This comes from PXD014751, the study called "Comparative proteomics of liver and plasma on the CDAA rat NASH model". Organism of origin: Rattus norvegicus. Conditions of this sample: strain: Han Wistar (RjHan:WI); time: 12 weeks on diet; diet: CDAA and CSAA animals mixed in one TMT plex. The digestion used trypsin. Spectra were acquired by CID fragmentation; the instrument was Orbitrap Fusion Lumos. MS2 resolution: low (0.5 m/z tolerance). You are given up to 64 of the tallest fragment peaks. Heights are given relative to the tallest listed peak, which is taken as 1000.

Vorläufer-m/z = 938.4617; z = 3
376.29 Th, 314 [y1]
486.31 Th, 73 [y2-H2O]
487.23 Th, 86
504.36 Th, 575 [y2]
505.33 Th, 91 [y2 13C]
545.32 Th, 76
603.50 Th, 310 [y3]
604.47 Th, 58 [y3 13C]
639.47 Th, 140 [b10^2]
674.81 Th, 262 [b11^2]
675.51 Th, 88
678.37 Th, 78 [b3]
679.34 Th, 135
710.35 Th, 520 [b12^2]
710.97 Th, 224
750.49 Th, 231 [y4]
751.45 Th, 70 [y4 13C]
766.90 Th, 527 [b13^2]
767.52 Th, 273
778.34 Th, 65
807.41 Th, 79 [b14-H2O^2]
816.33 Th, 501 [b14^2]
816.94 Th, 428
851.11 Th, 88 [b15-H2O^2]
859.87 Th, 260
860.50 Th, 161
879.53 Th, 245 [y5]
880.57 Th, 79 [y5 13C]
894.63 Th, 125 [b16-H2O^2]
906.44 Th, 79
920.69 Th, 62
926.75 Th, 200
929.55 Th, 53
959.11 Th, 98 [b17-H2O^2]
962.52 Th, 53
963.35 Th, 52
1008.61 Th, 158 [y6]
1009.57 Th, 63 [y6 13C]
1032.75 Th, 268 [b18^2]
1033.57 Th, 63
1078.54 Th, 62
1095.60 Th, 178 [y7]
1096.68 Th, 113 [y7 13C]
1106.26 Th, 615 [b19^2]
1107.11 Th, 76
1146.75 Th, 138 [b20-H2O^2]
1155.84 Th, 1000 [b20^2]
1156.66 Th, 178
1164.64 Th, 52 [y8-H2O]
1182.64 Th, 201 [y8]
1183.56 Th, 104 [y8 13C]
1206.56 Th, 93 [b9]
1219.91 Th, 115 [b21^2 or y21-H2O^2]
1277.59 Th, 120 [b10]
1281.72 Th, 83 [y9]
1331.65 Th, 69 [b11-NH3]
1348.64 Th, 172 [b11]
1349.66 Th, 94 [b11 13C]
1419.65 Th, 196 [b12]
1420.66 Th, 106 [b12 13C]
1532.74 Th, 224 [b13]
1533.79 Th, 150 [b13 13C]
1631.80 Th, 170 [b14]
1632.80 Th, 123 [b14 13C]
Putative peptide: [+229.1629]-QC[+57.0215]C[+57.0215]PTSDGAAAAIVSSEEFVQK[+229.1629]
Reliability: 0.99
Modifications: a TMT 6/10/11-plex tag on the N-terminus, carbamidomethylation on C2, carbamidomethylation on C3 and a TMT 6/10/11-plex tag on K22; Elemental formula: C113[13C]8H195N29[15N]2O41S2; Monoisotopic mass: 2812.3777 Da; Precursor error: -5.1 ppm; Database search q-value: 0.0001; Residues whose order the peaks leave open: Q1-C3, P4-A9